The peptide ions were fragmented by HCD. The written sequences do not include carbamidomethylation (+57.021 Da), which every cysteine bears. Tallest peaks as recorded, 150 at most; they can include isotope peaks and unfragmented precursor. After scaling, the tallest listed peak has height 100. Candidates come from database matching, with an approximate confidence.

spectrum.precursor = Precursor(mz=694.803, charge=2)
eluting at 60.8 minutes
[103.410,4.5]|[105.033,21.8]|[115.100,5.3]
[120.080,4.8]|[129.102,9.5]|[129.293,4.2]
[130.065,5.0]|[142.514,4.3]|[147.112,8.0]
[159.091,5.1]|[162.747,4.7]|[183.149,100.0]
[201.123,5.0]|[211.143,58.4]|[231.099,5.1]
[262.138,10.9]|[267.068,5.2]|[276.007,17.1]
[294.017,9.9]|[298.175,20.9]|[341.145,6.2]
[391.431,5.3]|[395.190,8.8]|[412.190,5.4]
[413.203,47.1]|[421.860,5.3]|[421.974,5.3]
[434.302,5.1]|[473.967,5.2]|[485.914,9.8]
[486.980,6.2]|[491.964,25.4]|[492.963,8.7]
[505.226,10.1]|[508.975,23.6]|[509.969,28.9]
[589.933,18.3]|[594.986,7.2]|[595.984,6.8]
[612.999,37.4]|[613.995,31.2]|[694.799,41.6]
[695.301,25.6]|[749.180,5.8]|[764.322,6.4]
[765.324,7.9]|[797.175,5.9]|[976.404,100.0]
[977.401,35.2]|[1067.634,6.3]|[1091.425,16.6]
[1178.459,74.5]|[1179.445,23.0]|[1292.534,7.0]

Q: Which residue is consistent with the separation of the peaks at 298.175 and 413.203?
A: The step is 115.028; aspartate (D) has residue mass 115.027 and matches it.

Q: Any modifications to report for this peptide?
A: No, none.

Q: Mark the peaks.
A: 147.112 (y1), 262.138 (y2), 505.226 (y4), 764.322 (y6), 976.404 (y8), 1091.425 (y9), 1178.459 (y10), 211.143 (b2), 298.175 (b3), 413.203 (b4), 129.102 (y1-H2O), 395.190 (b4-H2O), 183.149 (a2), 694.799 (precursor(2+)), 201.123 (internal LS), 341.145 (internal PDQ), 695.301 (precursor(2+) M+1), 977.401 (y8 M+1)

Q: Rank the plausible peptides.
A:
- PLSDPDQMNEDK, confident, 99%

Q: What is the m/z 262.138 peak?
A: m/z 262.138: y2, the last 2 residues (DK), charge 1+.

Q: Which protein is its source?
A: Pro-glucagon (GCG, P01275), residues 40 to 51.

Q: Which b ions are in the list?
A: b2, b3 and b4.

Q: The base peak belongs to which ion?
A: The peak at m/z 976.404 belongs to y8, i.e. the last 8 residues (PDQMNEDK), charge 1+.